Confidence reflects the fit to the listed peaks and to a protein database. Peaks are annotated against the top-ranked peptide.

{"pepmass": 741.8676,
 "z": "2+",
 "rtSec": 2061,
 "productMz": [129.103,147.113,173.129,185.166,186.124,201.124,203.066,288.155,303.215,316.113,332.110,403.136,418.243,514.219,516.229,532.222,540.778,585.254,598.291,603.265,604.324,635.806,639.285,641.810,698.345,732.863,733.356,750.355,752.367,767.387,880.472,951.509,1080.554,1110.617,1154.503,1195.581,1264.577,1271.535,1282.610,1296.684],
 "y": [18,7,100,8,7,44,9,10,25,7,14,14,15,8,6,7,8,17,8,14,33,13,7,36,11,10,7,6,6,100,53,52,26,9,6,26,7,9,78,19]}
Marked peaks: {"y1": 147.113, "y2": 303.215, "y3": 418.243, "y4": 604.324, "y5": 767.387, "y6": 880.472, "y7": 951.509, "y8": 1080.554, "y8 2+": 540.778, "y9": 1195.581, "y9 2+": 598.291, "y10": 1282.610, "y10 2+": 641.810, "y11 2+": 698.345, "b2": 201.124, "b3": 288.155, "b5": 532.222, "b6": 603.265, "y1-H2O": 129.103, "y5-NH3": 750.355, "b5-H2O": 514.219, "b6-H2O": 585.254, "a2": 173.129, "parent-H2O 2+": 732.863, "parent-NH3 2+": 733.356, "int SD": 203.066, "int DEA": 316.113, "int SDE": 332.110}
First choice: SLSDEAIYWDRK
Confidence: confident, 99%
Mods: none
Calculated monoisotopic mass: 1481.7151 Da
Precursor mass error: +3.8 ppm
Share of listed intensity explained: 87%
Bond coverage: 11 of 11
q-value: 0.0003
Source protein: Thiosulfate reductase / polysulfide reductase chain A (SAMN02745219_00144, A0A1M6AHT1)
Measured neutral mass: 1481.721 Da
Peptide ends: one end was not made by the enzyme

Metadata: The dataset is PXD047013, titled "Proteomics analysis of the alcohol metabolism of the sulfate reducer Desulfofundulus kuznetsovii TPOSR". The sample derives from Desulfofundulus sp. TPOSR. Experimental condition: strain: TPOSR (DSM 110707); genome: GCF_011393055.1; material: cells; treatment: lactate (20 mM) as electron donor; time: mid-exponential phase. The digesting enzyme was trypsin. For these measurements the instrument was Orbitrap Exploris 480 and fragmentation was done by HCD.